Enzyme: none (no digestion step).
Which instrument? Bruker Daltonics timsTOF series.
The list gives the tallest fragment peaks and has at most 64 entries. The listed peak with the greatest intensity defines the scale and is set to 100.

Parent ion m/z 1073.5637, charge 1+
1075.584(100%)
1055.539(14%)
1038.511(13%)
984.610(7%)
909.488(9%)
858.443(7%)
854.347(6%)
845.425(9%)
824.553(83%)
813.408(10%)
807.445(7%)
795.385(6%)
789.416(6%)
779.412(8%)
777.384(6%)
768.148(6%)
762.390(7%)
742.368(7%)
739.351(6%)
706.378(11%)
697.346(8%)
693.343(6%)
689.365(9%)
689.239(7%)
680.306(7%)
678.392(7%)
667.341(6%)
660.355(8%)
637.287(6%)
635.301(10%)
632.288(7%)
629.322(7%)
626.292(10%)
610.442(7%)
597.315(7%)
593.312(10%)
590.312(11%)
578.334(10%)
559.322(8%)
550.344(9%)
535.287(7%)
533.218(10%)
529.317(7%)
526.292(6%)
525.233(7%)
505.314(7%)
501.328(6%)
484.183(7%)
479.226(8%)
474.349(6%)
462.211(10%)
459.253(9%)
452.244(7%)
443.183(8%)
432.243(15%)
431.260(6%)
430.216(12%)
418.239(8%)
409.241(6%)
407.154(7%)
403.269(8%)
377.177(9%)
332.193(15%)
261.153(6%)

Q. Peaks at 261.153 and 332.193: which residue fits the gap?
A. The gap amounts to 71.040; the matching residue is alanine (A) at residue mass 71.037.

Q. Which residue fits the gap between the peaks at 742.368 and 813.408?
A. Gap: 71.040 | Match: alanine (A) | Residue mass: 71.037

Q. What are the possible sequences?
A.
#1 LFAVFQTTF (firm)

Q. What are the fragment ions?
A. 742.368 y6, 813.408 y7, 261.153 b2, 332.193 b3, 431.260 b4, 578.334 b5, 706.378 b6, 807.445 b7, 479.226 y4-17, 626.292 y5-17, 795.385 y7-18, 689.365 b6-17, 789.416 b7-18, 403.269 a4, 678.392 a6, 1055.539 precursor-18

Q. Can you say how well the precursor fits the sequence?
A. Error in ppm: -2.7 (calculated m/z 1073.5666).

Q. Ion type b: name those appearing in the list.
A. b2, b3, b4, b5, b6 and b7.

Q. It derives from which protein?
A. Oncostatin-M-specific receptor subunit beta (OSMR, Q99650), residues 3 to 11.

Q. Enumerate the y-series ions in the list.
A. y6 and y7.